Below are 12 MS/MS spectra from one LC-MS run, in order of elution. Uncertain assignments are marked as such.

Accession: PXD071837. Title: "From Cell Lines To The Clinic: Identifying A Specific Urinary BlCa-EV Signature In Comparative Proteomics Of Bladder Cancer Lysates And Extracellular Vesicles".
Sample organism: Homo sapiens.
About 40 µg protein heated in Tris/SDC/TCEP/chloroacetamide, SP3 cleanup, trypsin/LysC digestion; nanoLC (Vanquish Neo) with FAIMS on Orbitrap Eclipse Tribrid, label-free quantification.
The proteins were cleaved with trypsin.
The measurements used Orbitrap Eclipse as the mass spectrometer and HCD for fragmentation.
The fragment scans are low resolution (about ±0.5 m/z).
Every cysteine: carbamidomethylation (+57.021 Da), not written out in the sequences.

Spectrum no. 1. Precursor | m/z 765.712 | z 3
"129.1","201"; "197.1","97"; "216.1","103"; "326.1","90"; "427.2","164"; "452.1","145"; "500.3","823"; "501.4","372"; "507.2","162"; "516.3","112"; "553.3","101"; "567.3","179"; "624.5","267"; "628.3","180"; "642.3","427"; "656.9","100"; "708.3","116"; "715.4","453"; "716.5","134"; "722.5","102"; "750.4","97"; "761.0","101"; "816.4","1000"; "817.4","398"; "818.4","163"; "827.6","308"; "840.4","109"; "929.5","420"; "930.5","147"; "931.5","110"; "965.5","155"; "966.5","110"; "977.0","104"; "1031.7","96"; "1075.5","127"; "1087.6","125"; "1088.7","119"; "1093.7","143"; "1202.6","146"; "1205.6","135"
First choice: SKPVETPPEQN(deam)GTLTSQPNNR
P(correct): 98%
Peak assignments:
"129.1","201" <n/a>; "197.1","97" <n/a>; "216.1","103" <b2>; "326.1","90" <n/a>; "427.2","164" <n/a>; "452.1","145" <n/a>; "500.3","823" <y4>; "501.4","372" <y4 iso1>; "507.2","162" <n/a>; "516.3","112" <n/a>; "553.3","101" <n/a>; "567.3","179" <n/a>; "624.5","267" <b12-H2O(2+)>; "628.3","180" <y5>; "642.3","427" <b6>; "656.9","100" <y12-H2O(2+)>; "708.3","116" <n/a>; "715.4","453" <y6>; "716.5","134" <y6 iso1>; "722.5","102" <n/a>; "750.4","97" <n/a>; "761.0","101" <n/a>; "816.4","1000" <y7>; "817.4","398" <y7 iso1>; "818.4","163" <n/a>; "827.6","308" <y15(2+)>; "840.4","109" <n/a>; "929.5","420" <y8>; "930.5","147" <y8 iso1>; "931.5","110" <n/a>; "965.5","155" <b9>; "966.5","110" <b9 iso1>; "977.0","104" <n/a>; "1031.7","96" <y19-H2O(2+)>; "1075.5","127" <b10-H2O>; "1087.6","125" <y10>; "1088.7","119" <n/a>; "1093.7","143" <b10>; "1202.6","146" <y11>; "1205.6","135" <n/a>

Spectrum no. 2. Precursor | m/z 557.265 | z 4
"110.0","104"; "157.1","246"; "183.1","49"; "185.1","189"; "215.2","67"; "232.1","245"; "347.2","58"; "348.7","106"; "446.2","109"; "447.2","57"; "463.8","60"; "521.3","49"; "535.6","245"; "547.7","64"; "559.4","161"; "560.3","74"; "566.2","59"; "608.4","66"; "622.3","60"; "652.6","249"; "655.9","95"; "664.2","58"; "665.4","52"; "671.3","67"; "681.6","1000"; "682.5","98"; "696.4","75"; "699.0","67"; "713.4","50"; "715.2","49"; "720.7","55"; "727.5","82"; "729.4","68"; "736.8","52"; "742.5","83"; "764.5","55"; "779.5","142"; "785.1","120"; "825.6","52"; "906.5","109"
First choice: SPSGSQRPSVSDDTEHLVN(deam)GR
P(correct): 99%
Peak assignments:
"110.0","104" <imm(H)>; "157.1","246" <a2 or y1-H2O>; "183.1","49" <n/a>; "185.1","189" <b2>; "215.2","67" <y2-NH3>; "232.1","245" <y2>; "347.2","58" <y3>; "348.7","106" <y6(2+)>; "446.2","109" <y4>; "447.2","57" <n/a>; "463.8","60" <y8(2+)>; "521.3","49" <y9(2+)>; "535.6","245" <b11(2+)>; "547.7","64" <n/a>; "559.4","161" <y5>; "560.3","74" <y5 iso1>; "566.2","59" <n/a>; "608.4","66" <n/a>; "622.3","60" <y11(2+)>; "652.6","249" <y18(3+)>; "655.9","95" <n/a>; "664.2","58" <n/a>; "665.4","52" <n/a>; "671.3","67" <n/a>; "681.6","1000" <y19(3+)>; "682.5","98" <n/a>; "696.4","75" <y6>; "699.0","67" <n/a>; "713.4","50" <n/a>; "715.2","49" <n/a>; "720.7","55" <n/a>; "727.5","82" <n/a>; "729.4","68" <n/a>; "736.8","52" <n/a>; "742.5","83" <n/a>; "764.5","55" <n/a>; "779.5","142" <n/a>; "785.1","120" <n/a>; "825.6","52" <n/a>; "906.5","109" <n/a>

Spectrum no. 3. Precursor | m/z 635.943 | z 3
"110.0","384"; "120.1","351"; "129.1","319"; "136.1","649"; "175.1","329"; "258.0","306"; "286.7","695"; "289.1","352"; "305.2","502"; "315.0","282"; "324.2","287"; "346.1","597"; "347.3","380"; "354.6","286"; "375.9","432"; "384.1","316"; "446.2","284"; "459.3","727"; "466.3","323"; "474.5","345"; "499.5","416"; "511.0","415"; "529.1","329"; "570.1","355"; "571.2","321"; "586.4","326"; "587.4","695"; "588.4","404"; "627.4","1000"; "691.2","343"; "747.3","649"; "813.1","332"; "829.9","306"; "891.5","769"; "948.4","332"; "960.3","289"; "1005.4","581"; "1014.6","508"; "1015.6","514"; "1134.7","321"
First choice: SSSASYGGGFGGGSCQLGGGR
P(correct): 90%
Peak assignments:
"110.0","384" <n/a>; "120.1","351" <imm(F)>; "129.1","319" <n/a>; "136.1","649" <imm(Y)>; "175.1","329" <y1 or b2>; "258.0","306" <n/a>; "286.7","695" <n/a>; "289.1","352" <y3>; "305.2","502" <n/a>; "315.0","282" <b4-H2O>; "324.2","287" <n/a>; "346.1","597" <y4>; "347.3","380" <n/a>; "354.6","286" <n/a>; "375.9","432" <n/a>; "384.1","316" <n/a>; "446.2","284" <y9(2+)>; "459.3","727" <y5>; "466.3","323" <n/a>; "474.5","345" <y10(2+)>; "499.5","416" <n/a>; "511.0","415" <n/a>; "529.1","329" <n/a>; "570.1","355" <n/a>; "571.2","321" <n/a>; "586.4","326" <n/a>; "587.4","695" <y6>; "588.4","404" <n/a>; "627.4","1000" <n/a>; "691.2","343" <n/a>; "747.3","649" <y7>; "813.1","332" <n/a>; "829.9","306" <n/a>; "891.5","769" <y9>; "948.4","332" <y10>; "960.3","289" <n/a>; "1005.4","581" <y11>; "1014.6","508" <n/a>; "1015.6","514" <b12>; "1134.7","321" <n/a>

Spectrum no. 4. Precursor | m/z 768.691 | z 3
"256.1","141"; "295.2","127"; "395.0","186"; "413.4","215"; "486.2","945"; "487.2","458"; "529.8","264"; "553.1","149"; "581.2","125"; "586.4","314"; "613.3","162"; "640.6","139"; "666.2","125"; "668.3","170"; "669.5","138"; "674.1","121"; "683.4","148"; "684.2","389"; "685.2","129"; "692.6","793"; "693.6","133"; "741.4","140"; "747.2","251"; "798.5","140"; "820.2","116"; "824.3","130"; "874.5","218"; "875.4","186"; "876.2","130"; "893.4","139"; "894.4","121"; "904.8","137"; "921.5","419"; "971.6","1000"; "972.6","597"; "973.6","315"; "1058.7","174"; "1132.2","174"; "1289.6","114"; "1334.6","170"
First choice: SSSFGAEPSAPGGGGSPGACPALGTK
P(correct): 90%
Peak assignments:
"256.1","141" <n/a>; "295.2","127" <n/a>; "395.0","186" <n/a>; "413.4","215" <n/a>; "486.2","945" <y10(2+)>; "487.2","458" <n/a>; "529.8","264" <n/a>; "553.1","149" <n/a>; "581.2","125" <n/a>; "586.4","314" <y6>; "613.3","162" <n/a>; "640.6","139" <n/a>; "666.2","125" <b7>; "668.3","170" <n/a>; "669.5","138" <n/a>; "674.1","121" <n/a>; "683.4","148" <y16-H2O(2+)>; "684.2","389" <n/a>; "685.2","129" <n/a>; "692.6","793" <y16(2+)>; "693.6","133" <n/a>; "741.4","140" <n/a>; "747.2","251" <n/a>; "798.5","140" <n/a>; "820.2","116" <y19(2+)>; "824.3","130" <n/a>; "874.5","218" <y9>; "875.4","186" <n/a>; "876.2","130" <n/a>; "893.4","139" <n/a>; "894.4","121" <n/a>; "904.8","137" <n/a>; "921.5","419" <b10>; "971.6","1000" <y10>; "972.6","597" <y10 iso1>; "973.6","315" <n/a>; "1058.7","174" <y11>; "1132.2","174" <n/a>; "1289.6","114" <n/a>; "1334.6","170" <n/a>

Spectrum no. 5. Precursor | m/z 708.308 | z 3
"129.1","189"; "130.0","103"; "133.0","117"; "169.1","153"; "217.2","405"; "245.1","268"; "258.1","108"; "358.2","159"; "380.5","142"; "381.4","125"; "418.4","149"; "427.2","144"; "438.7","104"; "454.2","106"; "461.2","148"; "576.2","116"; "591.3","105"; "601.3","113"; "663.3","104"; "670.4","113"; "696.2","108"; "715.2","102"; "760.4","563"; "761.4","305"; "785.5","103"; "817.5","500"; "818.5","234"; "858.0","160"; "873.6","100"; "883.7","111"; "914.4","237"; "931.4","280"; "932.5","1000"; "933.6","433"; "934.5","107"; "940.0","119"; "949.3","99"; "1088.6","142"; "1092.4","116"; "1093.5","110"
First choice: LMLQDNCCGVN(deam)GPSDWQK
P(correct): 90%
Peak assignments:
"129.1","189" <y1-H2O>; "130.0","103" <n/a>; "133.0","117" <n/a>; "169.1","153" <n/a>; "217.2","405" <a2>; "245.1","268" <b2>; "258.1","108" <y2-NH3>; "358.2","159" <b3>; "380.5","142" <n/a>; "381.4","125" <n/a>; "418.4","149" <n/a>; "427.2","144" <n/a>; "438.7","104" <n/a>; "454.2","106" <n/a>; "461.2","148" <y3>; "576.2","116" <y4>; "591.3","105" <n/a>; "601.3","113" <b5>; "663.3","104" <y5>; "670.4","113" <n/a>; "696.2","108" <n/a>; "715.2","102" <b6>; "760.4","563" <y6>; "761.4","305" <y6 iso1>; "785.5","103" <n/a>; "817.5","500" <y7>; "818.5","234" <y7 iso1>; "858.0","160" <n/a>; "873.6","100" <n/a>; "883.7","111" <y15(2+)>; "914.4","237" <y8-H2O>; "931.4","280" <n/a>; "932.5","1000" <y8>; "933.6","433" <y8 iso1>; "934.5","107" <n/a>; "940.0","119" <y16(2+)>; "949.3","99" <n/a>; "1088.6","142" <y10>; "1092.4","116" <b9>; "1093.5","110" <n/a>

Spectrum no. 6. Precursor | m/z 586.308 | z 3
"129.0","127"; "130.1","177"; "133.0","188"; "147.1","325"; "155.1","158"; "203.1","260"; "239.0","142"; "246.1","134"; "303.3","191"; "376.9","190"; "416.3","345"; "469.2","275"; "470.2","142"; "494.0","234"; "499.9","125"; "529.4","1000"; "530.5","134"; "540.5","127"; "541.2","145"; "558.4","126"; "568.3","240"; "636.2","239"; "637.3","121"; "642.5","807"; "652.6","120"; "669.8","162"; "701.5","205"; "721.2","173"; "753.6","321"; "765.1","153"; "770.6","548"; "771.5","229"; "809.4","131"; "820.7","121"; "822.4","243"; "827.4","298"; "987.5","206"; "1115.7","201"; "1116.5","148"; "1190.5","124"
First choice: VMTHVSN(deam)GCQLLLGVK
P(correct): 95%
Peak assignments:
"129.0","127" <n/a>; "130.1","177" <y1-NH3>; "133.0","188" <n/a>; "147.1","325" <y1>; "155.1","158" <n/a>; "203.1","260" <a2>; "239.0","142" <n/a>; "246.1","134" <y2>; "303.3","191" <y3>; "376.9","190" <n/a>; "416.3","345" <y4>; "469.2","275" <b4>; "470.2","142" <n/a>; "494.0","234" <n/a>; "499.9","125" <n/a>; "529.4","1000" <y5>; "530.5","134" <y5 iso1>; "540.5","127" <n/a>; "541.2","145" <n/a>; "558.4","126" <b10(2+)>; "568.3","240" <b5>; "636.2","239" <n/a>; "637.3","121" <n/a>; "642.5","807" <y6>; "652.6","120" <n/a>; "669.8","162" <n/a>; "701.5","205" <n/a>; "721.2","173" <n/a>; "753.6","321" <y7-NH3>; "765.1","153" <n/a>; "770.6","548" <y7>; "771.5","229" <y7 iso1>; "809.4","131" <b8-H2O>; "820.7","121" <n/a>; "822.4","243" <n/a>; "827.4","298" <b8>; "987.5","206" <y9 or b9>; "1115.7","201" <n/a>; "1116.5","148" <n/a>; "1190.5","124" <n/a>

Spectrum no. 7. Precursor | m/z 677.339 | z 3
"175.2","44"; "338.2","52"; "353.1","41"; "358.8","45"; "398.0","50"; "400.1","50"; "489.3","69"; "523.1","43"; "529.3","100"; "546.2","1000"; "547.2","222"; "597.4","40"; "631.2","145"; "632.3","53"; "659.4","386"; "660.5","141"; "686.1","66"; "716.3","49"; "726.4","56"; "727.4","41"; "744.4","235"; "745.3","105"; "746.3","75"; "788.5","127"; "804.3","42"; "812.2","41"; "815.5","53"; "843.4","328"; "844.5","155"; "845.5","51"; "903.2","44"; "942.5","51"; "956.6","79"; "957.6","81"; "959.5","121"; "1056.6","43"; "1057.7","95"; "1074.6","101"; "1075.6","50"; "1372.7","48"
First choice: SQHYDLVLN(deam)GNEIGGGSIR
P(correct): 95%
Peak assignments:
"175.2","44" <y1>; "338.2","52" <n/a>; "353.1","41" <b3>; "358.8","45" <n/a>; "398.0","50" <n/a>; "400.1","50" <n/a>; "489.3","69" <y5>; "523.1","43" <n/a>; "529.3","100" <y6-NH3 or y11-NH3(2+)>; "546.2","1000" <y6>; "547.2","222" <y6 iso1>; "597.4","40" <n/a>; "631.2","145" <b5>; "632.3","53" <b5 iso1>; "659.4","386" <y7>; "660.5","141" <y7 iso1>; "686.1","66" <n/a>; "716.3","49" <n/a>; "726.4","56" <b6-H2O>; "727.4","41" <n/a>; "744.4","235" <b6>; "745.3","105" <b6 iso1>; "746.3","75" <n/a>; "788.5","127" <y8>; "804.3","42" <n/a>; "812.2","41" <n/a>; "815.5","53" <a7>; "843.4","328" <b7>; "844.5","155" <b7 iso1>; "845.5","51" <n/a>; "903.2","44" <n/a>; "942.5","51" <y10-NH3>; "956.6","79" <b8>; "957.6","81" <n/a>; "959.5","121" <y10>; "1056.6","43" <y11-H2O>; "1057.7","95" <n/a>; "1074.6","101" <y11>; "1075.6","50" <y11 iso1>; "1372.7","48" <n/a>

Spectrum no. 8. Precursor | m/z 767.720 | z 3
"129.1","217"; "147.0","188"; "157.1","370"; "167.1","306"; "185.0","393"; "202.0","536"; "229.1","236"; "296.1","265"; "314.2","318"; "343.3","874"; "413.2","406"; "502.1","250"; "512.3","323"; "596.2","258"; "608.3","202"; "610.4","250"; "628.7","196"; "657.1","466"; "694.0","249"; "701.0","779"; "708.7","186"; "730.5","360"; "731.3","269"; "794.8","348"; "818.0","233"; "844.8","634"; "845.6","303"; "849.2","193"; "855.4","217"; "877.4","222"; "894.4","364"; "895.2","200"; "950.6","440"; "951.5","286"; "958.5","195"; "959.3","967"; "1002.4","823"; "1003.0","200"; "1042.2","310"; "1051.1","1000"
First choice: SNPSEVVEFTTCPDKPGIPVK
P(correct): 99%
Peak assignments:
"129.1","217" <y1-H2O>; "147.0","188" <y1>; "157.1","370" <n/a>; "167.1","306" <n/a>; "185.0","393" <n/a>; "202.0","536" <b2>; "229.1","236" <y2-NH3 or y4(2+)>; "296.1","265" <n/a>; "314.2","318" <n/a>; "343.3","874" <y3>; "413.2","406" <n/a>; "502.1","250" <n/a>; "512.3","323" <n/a>; "596.2","258" <b6-H2O or b11(2+)>; "608.3","202" <n/a>; "610.4","250" <y6>; "628.7","196" <n/a>; "657.1","466" <y12(2+)>; "694.0","249" <n/a>; "701.0","779" <y19(3+)>; "708.7","186" <n/a>; "730.5","360" <y13(2+)>; "731.3","269" <n/a>; "794.8","348" <y14(2+)>; "818.0","233" <n/a>; "844.8","634" <y15(2+)>; "845.6","303" <n/a>; "849.2","193" <n/a>; "855.4","217" <n/a>; "877.4","222" <n/a>; "894.4","364" <y16(2+)>; "895.2","200" <n/a>; "950.6","440" <y9>; "951.5","286" <y9 iso1>; "958.5","195" <y17(2+)>; "959.3","967" <n/a>; "1002.4","823" <y18(2+)>; "1003.0","200" <n/a>; "1042.2","310" <n/a>; "1051.1","1000" <n/a>

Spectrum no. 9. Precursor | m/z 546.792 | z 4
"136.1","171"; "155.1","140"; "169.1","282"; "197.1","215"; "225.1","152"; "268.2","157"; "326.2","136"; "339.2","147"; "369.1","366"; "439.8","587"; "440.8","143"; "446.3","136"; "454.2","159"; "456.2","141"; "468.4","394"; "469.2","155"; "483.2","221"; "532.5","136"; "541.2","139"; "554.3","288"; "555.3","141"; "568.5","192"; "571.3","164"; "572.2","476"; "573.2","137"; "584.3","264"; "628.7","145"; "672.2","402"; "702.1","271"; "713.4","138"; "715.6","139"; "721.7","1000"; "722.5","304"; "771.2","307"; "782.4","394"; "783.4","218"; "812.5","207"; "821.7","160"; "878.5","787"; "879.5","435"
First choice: SHPYSPLPGLASVPGHMALPR
P(correct): 99%
Peak assignments:
"136.1","171" <imm(Y)>; "155.1","140" <n/a>; "169.1","282" <n/a>; "197.1","215" <a2>; "225.1","152" <b2>; "268.2","157" <n/a>; "326.2","136" <n/a>; "339.2","147" <n/a>; "369.1","366" <n/a>; "439.8","587" <y8(2+)>; "440.8","143" <n/a>; "446.3","136" <n/a>; "454.2","159" <n/a>; "456.2","141" <y4>; "468.4","394" <y14(3+)>; "469.2","155" <n/a>; "483.2","221" <n/a>; "532.5","136" <n/a>; "541.2","139" <n/a>; "554.3","288" <b5-H2O>; "555.3","141" <b5-H2O iso1>; "568.5","192" <y11(2+)>; "571.3","164" <n/a>; "572.2","476" <b5>; "573.2","137" <b5 iso1>; "584.3","264" <n/a>; "628.7","145" <n/a>; "672.2","402" <n/a>; "702.1","271" <y14(2+)>; "713.4","138" <n/a>; "715.6","139" <n/a>; "721.7","1000" <n/a>; "722.5","304" <n/a>; "771.2","307" <n/a>; "782.4","394" <b7>; "783.4","218" <b7 iso1>; "812.5","207" <n/a>; "821.7","160" <n/a>; "878.5","787" <y8>; "879.5","435" <n/a>

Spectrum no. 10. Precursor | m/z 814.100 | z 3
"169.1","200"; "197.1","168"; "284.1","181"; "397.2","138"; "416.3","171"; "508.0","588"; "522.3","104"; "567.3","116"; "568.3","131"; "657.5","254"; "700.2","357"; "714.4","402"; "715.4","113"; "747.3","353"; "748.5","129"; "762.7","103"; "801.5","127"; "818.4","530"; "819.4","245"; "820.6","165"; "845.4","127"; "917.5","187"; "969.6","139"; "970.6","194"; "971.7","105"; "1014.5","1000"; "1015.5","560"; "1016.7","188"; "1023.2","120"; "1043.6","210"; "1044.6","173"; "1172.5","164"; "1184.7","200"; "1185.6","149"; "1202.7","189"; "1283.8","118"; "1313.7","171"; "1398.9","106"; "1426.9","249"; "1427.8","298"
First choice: PGELGLPHPLSTGGLPVASEDGALR
P(correct): 99%
Peak assignments:
"169.1","200" <n/a>; "197.1","168" <n/a>; "284.1","181" <b3>; "397.2","138" <b4>; "416.3","171" <y4>; "508.0","588" <y10(2+)>; "522.3","104" <n/a>; "567.3","116" <b6>; "568.3","131" <n/a>; "657.5","254" <b14(2+)>; "700.2","357" <n/a>; "714.4","402" <n/a>; "715.4","113" <n/a>; "747.3","353" <y7>; "748.5","129" <y7 iso1>; "762.7","103" <b16(2+)>; "801.5","127" <b8>; "818.4","530" <y8>; "819.4","245" <y8 iso1>; "820.6","165" <n/a>; "845.4","127" <n/a>; "917.5","187" <y9>; "969.6","139" <n/a>; "970.6","194" <n/a>; "971.7","105" <n/a>; "1014.5","1000" <y10>; "1015.5","560" <y10 iso1>; "1016.7","188" <n/a>; "1023.2","120" <n/a>; "1043.6","210" <n/a>; "1044.6","173" <n/a>; "1172.5","164" <y24(2+)>; "1184.7","200" <y12>; "1185.6","149" <y12 iso1>; "1202.7","189" <n/a>; "1283.8","118" <n/a>; "1313.7","171" <b14>; "1398.9","106" <n/a>; "1426.9","249" <b15>; "1427.8","298" <n/a>

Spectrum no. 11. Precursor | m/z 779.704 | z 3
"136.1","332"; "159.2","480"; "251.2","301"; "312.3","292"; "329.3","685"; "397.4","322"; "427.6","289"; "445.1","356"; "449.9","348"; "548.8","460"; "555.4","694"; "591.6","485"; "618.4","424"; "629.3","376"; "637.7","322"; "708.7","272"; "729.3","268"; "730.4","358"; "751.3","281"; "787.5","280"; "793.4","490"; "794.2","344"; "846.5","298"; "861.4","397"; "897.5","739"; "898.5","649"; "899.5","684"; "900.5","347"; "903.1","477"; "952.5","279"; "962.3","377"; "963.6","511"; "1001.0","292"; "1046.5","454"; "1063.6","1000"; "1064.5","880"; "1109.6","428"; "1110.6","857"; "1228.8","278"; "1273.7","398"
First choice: DSQNPLLMWAAPDPATGQN(deam)GPR
P(correct): 85%
Peak assignments:
"136.1","332" <n/a>; "159.2","480" <imm(W)>; "251.2","301" <n/a>; "312.3","292" <y3-NH3>; "329.3","685" <y3>; "397.4","322" <n/a>; "427.6","289" <n/a>; "445.1","356" <b4>; "449.9","348" <y9(2+)>; "548.8","460" <n/a>; "555.4","694" <n/a>; "591.6","485" <y12(2+)>; "618.4","424" <n/a>; "629.3","376" <y6>; "637.7","322" <n/a>; "708.7","272" <n/a>; "729.3","268" <n/a>; "730.4","358" <y7>; "751.3","281" <b7-NH3>; "787.5","280" <n/a>; "793.4","490" <n/a>; "794.2","344" <n/a>; "846.5","298" <n/a>; "861.4","397" <n/a>; "897.5","739" <n/a>; "898.5","649" <n/a>; "899.5","684" <b8>; "900.5","347" <b8 iso1>; "903.1","477" <n/a>; "952.5","279" <n/a>; "962.3","377" <n/a>; "963.6","511" <n/a>; "1001.0","292" <n/a>; "1046.5","454" <n/a>; "1063.6","1000" <n/a>; "1064.5","880" <n/a>; "1109.6","428" <n/a>; "1110.6","857" <y11>; "1228.8","278" <n/a>; "1273.7","398" <n/a>

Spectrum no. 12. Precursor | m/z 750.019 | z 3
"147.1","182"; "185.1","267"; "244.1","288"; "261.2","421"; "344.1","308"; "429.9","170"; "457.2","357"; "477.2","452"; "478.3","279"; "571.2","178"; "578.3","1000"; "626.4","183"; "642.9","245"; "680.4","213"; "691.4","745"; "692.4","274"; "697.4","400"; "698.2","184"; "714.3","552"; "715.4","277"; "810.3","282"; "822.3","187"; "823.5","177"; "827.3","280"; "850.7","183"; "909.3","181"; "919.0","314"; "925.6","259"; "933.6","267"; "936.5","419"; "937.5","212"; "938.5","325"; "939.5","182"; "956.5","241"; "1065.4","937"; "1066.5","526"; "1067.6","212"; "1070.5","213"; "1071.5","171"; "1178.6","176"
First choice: NN(deam)NIDAAIENIENMLTSENK
P(correct): 45%
Also possible: NNN(deam)IDAAIENIENMLTSENK (confidence 30%); N(deam)NNIDAAIENIENMLTSENK (confidence 25%)
Peak assignments (first sequence):
"147.1","182" <y1>; "185.1","267" <n/a>; "244.1","288" <y2-NH3>; "261.2","421" <y2>; "344.1","308" <b3>; "429.9","170" <n/a>; "457.2","357" <b4>; "477.2","452" <y4>; "478.3","279" <n/a>; "571.2","178" <n/a>; "578.3","1000" <y5>; "626.4","183" <n/a>; "642.9","245" <n/a>; "680.4","213" <n/a>; "691.4","745" <y6>; "692.4","274" <y6 iso1>; "697.4","400" <n/a>; "698.2","184" <n/a>; "714.3","552" <b7>; "715.4","277" <b7 iso1>; "810.3","282" <b8-NH3>; "822.3","187" <y7>; "823.5","177" <n/a>; "827.3","280" <n/a>; "850.7","183" <n/a>; "909.3","181" <n/a>; "919.0","314" <n/a>; "925.6","259" <n/a>; "933.6","267" <n/a>; "936.5","419" <y8>; "937.5","212" <y8 iso1>; "938.5","325" <b9-H2O>; "939.5","182" <b9-H2O iso1>; "956.5","241" <b9>; "1065.4","937" <y9>; "1066.5","526" <y9 iso1>; "1067.6","212" <n/a>; "1070.5","213" <b10>; "1071.5","171" <b10 iso1>; "1178.6","176" <y10>